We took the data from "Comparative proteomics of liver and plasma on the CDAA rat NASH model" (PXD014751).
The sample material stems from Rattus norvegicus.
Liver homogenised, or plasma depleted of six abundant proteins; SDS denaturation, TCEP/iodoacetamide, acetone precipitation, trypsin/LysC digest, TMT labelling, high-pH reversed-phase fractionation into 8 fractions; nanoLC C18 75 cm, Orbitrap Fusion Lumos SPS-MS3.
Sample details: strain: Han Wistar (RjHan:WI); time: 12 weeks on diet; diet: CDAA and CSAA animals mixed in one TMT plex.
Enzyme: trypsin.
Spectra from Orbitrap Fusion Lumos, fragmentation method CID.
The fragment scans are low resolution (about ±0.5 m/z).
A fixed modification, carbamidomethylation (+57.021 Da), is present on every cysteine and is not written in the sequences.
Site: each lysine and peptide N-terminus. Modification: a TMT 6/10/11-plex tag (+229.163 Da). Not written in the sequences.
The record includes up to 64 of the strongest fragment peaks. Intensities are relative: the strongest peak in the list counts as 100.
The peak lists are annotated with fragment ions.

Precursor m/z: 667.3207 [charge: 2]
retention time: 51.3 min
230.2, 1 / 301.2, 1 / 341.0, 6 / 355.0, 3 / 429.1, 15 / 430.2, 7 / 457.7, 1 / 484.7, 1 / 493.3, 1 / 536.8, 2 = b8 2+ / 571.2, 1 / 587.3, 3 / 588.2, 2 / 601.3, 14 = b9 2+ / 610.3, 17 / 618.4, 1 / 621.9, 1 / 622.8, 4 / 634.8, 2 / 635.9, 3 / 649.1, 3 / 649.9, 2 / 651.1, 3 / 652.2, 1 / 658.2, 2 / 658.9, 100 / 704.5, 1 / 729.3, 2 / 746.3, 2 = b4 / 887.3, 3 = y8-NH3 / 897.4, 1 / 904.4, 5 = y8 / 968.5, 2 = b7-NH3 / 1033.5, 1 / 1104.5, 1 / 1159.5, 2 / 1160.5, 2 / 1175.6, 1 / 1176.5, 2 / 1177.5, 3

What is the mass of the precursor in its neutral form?
1332.627 Da. Working: subtract the proton mass 1.00728 from the m/z, then multiply by 2.

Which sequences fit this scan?
AECRPAASEN
Assignment confidence: 99%

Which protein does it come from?
General transcription factor IIF subunit 2 (Gtf2f2, Q01750), residues 114 to 123.

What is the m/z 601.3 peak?
m/z 601.3 is b9 2+: the first 9 residues (AECRPAASE), charge 2+.

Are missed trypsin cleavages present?
No missed sites.

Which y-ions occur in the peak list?
y8.